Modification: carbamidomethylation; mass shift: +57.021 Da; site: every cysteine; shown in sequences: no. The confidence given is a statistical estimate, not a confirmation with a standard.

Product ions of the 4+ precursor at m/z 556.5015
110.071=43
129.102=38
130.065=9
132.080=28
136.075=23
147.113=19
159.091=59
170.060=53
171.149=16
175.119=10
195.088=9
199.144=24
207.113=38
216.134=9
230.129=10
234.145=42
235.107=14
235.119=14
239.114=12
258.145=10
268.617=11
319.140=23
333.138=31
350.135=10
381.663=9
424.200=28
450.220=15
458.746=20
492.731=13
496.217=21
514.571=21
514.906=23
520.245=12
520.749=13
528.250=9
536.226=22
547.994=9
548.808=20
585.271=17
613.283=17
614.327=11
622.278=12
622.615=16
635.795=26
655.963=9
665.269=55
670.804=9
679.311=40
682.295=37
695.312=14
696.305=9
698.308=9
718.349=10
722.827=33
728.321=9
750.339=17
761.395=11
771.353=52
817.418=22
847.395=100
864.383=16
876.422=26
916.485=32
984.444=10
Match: WATHGEPSSTNAHPHYSESK
Confidence in the match: 99%
Modifications: none
Calculated monoisotopic mass: 2221.9777 Da
Precursor mass error: -0.4 ppm
Cleavages seen: 16 of 19
Protein match: Glutamine--fructose-6-phosphate aminotransferase [isomerizing] (glmS, A0A1P8JKJ2)
Position in protein: 76-95
Protein's organism: Prevotella intermedia
Neutral mass: 2221.977 Da
Order not fixed by the main ion series: W1-A2, G5-E6, S17-E18
Fragment annotation: 110.071 -> imm. H | 129.102 -> y1-H2O | 136.075 -> imm. Y | 147.113 -> y1 | 159.091 -> imm. W | 195.088 -> HG internal | 216.134 -> y2-H2O | 230.129 -> a2 | 234.145 -> y2 | 235.119 -> HP internal | 239.114 -> TH internal | 424.200 -> y7 2+ | 450.220 -> y4 | 492.731 -> y8 2+ | 514.571 -> y14 3+ | 514.906 -> y14 3+ isotope | 528.250 -> y9 2+ | 585.271 -> y10 2+ | 613.283 -> y5 | 622.278 -> y17 3+ | 622.615 -> y17 3+ isotope | 635.795 -> y11 2+ | 655.963 -> y18 3+ | 670.804 -> y12-NH3 2+ | 679.311 -> y12 2+ | 682.295 -> b6 | 722.827 -> y13 2+ | 728.321 -> b14-H2O 2+ | 750.339 -> y6 | 771.353 -> y14 2+ | 847.395 -> y7 | 864.383 -> y16 2+

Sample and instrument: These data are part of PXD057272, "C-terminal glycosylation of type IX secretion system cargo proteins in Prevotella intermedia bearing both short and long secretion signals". The sample was prepared from Prevotella intermedia ATCC 25611 = DSM 20706. Conditions of this sample: strain: ATCC 25611; medium: brain-heart infusion and tryptic soy broth with hemin, vitamin K and cysteine; time: 24 h growth. Peptides were produced with trypsin as the protease. The experiment used Orbitrap Fusion Lumos as its mass spectrometer.